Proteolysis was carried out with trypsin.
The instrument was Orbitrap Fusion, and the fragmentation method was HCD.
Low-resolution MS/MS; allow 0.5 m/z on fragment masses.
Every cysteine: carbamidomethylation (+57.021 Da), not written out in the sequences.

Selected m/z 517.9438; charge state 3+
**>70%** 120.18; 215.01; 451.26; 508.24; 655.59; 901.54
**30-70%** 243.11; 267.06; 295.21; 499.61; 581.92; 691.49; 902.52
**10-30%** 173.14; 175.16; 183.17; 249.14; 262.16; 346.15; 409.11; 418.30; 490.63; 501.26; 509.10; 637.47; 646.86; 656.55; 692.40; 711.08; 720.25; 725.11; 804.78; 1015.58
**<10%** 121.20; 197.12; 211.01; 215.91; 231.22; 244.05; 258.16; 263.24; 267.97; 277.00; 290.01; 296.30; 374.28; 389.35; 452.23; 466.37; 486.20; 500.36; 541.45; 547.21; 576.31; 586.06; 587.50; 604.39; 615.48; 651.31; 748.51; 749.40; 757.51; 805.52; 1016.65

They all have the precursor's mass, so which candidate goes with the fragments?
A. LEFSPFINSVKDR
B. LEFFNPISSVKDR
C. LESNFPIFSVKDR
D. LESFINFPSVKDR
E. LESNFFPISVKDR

Answer: B

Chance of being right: 99%
Labelled peaks:
120.18  imm F
175.16  y1
231.22  y6 3+
243.11  b2
346.15  y6 2+
418.30  y3
451.26  y8 2+
508.24  y9 2+
581.92  y10 2+
604.39  y5
651.31  b5
655.59  y11 2+
691.49  y6
692.40  y6 M+1
711.08  y12-H2O 2+
720.25  y12 2+
748.51  b6
901.54  y8
902.52  y8 M+1
1015.58  y9
1016.65  y9 M+1